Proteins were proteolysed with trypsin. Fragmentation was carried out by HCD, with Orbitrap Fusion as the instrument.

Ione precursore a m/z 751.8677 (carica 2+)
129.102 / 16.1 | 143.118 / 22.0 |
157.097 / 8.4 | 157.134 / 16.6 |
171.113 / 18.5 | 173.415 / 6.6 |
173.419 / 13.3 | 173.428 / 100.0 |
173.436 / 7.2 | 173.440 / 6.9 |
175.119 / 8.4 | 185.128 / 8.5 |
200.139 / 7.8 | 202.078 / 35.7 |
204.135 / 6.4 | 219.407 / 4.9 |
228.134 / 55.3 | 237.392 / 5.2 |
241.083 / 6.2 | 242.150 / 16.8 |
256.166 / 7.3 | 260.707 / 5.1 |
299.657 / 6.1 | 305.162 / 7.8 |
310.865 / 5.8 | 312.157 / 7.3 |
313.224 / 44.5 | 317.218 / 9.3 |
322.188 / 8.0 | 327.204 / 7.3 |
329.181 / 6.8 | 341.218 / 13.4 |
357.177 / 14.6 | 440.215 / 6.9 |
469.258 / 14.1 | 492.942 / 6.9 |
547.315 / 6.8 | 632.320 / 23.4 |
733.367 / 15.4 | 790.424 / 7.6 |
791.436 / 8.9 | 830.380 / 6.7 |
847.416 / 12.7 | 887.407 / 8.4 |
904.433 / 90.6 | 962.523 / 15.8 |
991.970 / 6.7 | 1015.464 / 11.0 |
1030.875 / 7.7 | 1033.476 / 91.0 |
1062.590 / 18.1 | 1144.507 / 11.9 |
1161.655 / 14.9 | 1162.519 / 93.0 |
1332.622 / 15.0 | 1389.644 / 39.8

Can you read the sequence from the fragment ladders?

The precursor at m/z 751.8677, charge 2+, has a neutral mass of 1501.721 Da.

Starting from water plus a proton (19.018), the y series reads from the C-terminus:
y1 175.119: +156.101 = R
y2 322.188: +147.069 = F
y3 469.258: +147.070 = F
y4 632.320: +163.062 = Y
y5 733.367: +101.047 = T
y6 847.416: +114.049 = N
y7 904.433: +57.017 = G
y8 1033.476: +129.043 = E
y9 1162.519: +129.043 = E
y11 1332.622: +170.103 = maybe A + V, or G + L/I; order not shown
y12 1389.644: +57.022 = G
From the last y ion to the whole peptide (MH+): 113.08 = L/I

b ladder, starting at 1.007 for a proton, read from the N-terminus:
b2 171.113: +170.106 = maybe A + V, or G + L/I; order not shown
b3 228.134: +57.021 = G
b4 341.218: +113.084 = L/I

Answer: the peptide is IGGLEEGNTYFFR, with calculated mass 1501.720 Da. Note that the steps do not separate L from I.

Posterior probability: 0.99
Interpreted peaks:
y1 175.119
y2 322.188
y3 469.258
y4 632.320
y5 733.367
y6 847.416
y7 904.433
y8 1033.476
y9 1162.519
y11 1332.622
y12 1389.644
b2 171.113
b3 228.134
b4 341.218
y2-17 305.162
y6-17 830.380
y7-17 887.407
y8-18 1015.464
y9-18 1144.507
a2 143.118
a3 200.139
a4 313.224
int GGLE 357.177